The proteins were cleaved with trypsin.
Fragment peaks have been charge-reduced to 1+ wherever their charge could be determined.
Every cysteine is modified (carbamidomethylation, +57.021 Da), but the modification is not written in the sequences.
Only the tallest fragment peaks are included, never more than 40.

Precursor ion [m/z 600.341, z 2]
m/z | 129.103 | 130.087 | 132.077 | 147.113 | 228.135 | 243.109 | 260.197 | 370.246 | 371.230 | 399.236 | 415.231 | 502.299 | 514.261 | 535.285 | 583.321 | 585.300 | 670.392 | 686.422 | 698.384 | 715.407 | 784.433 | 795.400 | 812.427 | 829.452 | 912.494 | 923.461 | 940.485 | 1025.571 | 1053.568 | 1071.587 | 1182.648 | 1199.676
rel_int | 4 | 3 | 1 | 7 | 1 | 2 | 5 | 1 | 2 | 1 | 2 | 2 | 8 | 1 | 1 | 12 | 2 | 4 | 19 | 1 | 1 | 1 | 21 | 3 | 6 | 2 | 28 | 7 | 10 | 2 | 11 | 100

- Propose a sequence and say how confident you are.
  RLEDALNQLK, 0.99

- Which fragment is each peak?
  147.113 → y1
260.197 → y2
502.299 → y4
686.422 → y6
399.236 → b3
514.261 → b4
585.300 → b5
698.384 → b6
812.427 → b7
940.485 → b8
1053.568 → b9
129.103 → y1-18
130.087 → y1-17
370.246 → y3-18
371.230 → y3-17
1025.571 → y9-18
795.400 → b7-17
923.461 → b8-17
670.392 → a6
784.433 → a7
912.494 → a8
1199.676 → precursor
228.135 → int(LN)
243.109 → int(NQ)

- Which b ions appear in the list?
  b3, b4, b5, b6, b7, b8 and b9.

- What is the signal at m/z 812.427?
  Assignment for m/z 812.427: b7, i.e. the first 7 residues (RLEDALN), charge 1+.

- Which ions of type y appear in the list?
  y1, y2, y4 and y6.